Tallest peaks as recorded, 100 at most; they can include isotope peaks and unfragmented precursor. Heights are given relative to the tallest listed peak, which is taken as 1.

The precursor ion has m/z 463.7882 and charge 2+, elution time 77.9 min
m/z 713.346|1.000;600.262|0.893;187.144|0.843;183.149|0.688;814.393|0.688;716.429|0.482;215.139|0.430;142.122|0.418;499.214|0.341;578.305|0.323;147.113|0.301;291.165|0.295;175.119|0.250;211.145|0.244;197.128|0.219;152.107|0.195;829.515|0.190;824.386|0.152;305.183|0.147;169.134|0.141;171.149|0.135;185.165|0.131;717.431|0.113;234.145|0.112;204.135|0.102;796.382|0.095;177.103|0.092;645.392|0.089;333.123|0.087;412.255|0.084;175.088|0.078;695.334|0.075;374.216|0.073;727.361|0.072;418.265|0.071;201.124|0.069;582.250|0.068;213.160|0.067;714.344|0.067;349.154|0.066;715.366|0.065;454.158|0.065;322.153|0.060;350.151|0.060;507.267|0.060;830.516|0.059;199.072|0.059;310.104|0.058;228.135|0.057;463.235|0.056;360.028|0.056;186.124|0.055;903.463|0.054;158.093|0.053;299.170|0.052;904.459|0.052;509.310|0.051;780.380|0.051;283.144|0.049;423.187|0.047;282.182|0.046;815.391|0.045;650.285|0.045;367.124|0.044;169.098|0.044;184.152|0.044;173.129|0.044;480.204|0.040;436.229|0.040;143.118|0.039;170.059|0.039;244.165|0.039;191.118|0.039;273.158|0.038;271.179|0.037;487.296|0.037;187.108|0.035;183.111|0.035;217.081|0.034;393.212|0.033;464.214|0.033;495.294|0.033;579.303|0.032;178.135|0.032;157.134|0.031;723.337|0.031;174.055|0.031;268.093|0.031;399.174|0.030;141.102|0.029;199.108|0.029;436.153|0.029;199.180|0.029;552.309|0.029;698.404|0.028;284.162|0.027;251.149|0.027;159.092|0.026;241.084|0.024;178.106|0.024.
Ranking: {"PLAGGLLTGK": "very high, 99%"}
PTMs: none | Theoretical neutral mass: 925.5597 Da | Cleavages seen: 7 of 9 | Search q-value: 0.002 | Source protein: Aflatoxin B1 aldehyde reductase member 2 (Akr7a2, Q8CG45) | Taxon: Rattus norvegicus | Observed mass: 925.562 Da | Order not fixed by the main ion series: G4-L6
What each peak is: 147.113: y1; 183.149: a2; 184.152: a2 iso1; 186.124: y2-H2O; 187.108: y2-NH3; 204.135: y2; 211.145: b2; 228.135: int(GGL); 282.182: b3; 299.170: int(LAGG); 305.183: y3; 418.265: y4; 509.310: b6; 645.392: y7; 716.429: y8; 717.431: y8 iso1; 829.515: y9; 830.516: y9 iso1

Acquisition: Derived from Rattus norvegicus. Proteolysis was carried out with trypsin. Fragmentation by HCD; spectra measured on Q Exactive.